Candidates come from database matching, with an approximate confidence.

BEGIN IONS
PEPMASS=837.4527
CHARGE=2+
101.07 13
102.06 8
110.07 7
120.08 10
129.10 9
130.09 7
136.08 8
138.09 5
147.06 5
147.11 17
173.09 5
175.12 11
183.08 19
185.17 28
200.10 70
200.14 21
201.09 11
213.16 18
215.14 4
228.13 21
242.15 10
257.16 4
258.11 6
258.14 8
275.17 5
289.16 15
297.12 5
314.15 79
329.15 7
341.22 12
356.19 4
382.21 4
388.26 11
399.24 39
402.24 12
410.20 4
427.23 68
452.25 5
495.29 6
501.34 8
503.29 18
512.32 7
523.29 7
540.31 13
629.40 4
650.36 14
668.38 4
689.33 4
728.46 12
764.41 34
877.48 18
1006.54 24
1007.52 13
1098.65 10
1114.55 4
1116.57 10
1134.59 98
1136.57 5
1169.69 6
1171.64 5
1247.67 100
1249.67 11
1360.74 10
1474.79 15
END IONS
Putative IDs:
1) AQNIIQELNFTLNR: 99%
Chemical formula: C73H120N22O23 | Precursor error: +0.7 ppm | Share of listed intensity explained: 77% | Protein: Flagellar secretion chaperone FliS (fliS, P39739) | Residues: 57-70 | Taxon: Bacillus subtilis | Observed mass: 1672.891 Da
Annotation:
y1: 175.12
y2: 289.16
y3: 402.24
y4: 503.29
y5: 650.36
y6: 764.41
y7: 877.48
y8: 1006.54
y9: 1134.59
y10: 1247.67
y11: 1360.74
y12: 1474.79
b2: 200.10
b3: 314.15
b4: 427.23
b5: 540.31
b6: 668.38
y9-H2O: 1116.57
b2-NH3: 183.08
b3-NH3: 297.12
b4-NH3: 410.20
b5-NH3: 523.29
b9-NH3: 1007.52
a4: 399.24
a5: 512.32
int. NI-CO: 200.14
int. TL: 215.14
int. NI: 228.13
int. IQ: 242.15
int. QE: 258.11
int. NII: 341.22
int. QNI: 356.19
imm. Q: 101.07
imm. E: 102.06
imm. F: 120.08

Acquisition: Sample: Bacillus subtilis subsp. subtilis str. 168. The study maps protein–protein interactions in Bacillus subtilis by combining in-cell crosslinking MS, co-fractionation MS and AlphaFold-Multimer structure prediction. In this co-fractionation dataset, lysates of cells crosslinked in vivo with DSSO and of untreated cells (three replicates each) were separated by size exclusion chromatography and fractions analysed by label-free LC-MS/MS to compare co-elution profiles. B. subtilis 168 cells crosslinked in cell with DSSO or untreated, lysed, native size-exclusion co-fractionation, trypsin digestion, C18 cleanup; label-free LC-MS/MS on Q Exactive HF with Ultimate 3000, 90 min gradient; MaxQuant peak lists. Conditions of this sample: strain: 168. Protein cleavage by trypsin.